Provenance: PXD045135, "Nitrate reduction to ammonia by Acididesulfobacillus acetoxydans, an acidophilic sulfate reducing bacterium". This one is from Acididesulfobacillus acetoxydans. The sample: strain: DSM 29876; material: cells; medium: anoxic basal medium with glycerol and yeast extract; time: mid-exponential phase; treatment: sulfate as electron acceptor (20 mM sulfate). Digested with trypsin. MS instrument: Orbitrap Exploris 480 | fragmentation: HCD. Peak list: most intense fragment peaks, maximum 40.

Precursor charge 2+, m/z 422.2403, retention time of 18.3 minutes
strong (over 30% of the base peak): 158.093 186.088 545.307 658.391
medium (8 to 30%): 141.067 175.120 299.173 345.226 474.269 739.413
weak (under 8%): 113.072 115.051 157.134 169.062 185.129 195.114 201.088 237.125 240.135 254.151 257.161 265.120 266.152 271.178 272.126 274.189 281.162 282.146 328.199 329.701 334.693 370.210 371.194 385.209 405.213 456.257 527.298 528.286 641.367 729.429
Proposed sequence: NALAEAVR
Conf.: 0.99
Formula: C35H62N12O12
Calculated monoisotopic mass: 842.4610 Da
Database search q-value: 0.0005
From protein: Chaperonin GroEL (groEL, A0A8S0XW11)
Residues: 20-27
Protein's organism: Acididesulfobacillus acetoxydans
Neutral mass: 842.466 Da
Termini: one end was not made by the enzyme
Order not fixed by the main ion series: none
Annotation: y1 (175.120) | y2 (274.189) | y3 (345.226) | y4 (474.269) | y5 (545.307) | y6 (658.391) | y6++ (329.701) | y7 (729.429) | b2 (186.088) | b3 (299.173) | b4 (370.210) | y2-NH3 (257.161) | y3-NH3 (328.199) | y4-H2O (456.257) | y5-H2O (527.298) | y6-NH3 (641.367) | b2-NH3 (169.062) | b3-H2O (281.162) | b3-NH3 (282.146) | a2 (158.093) | a3 (271.178) | int(AL-CO) (157.134) | int(AL) (185.129) | int(AE) (201.088) | int(AEA) (272.126) | int(AEAV) (371.194) | int(ALAE) (385.209)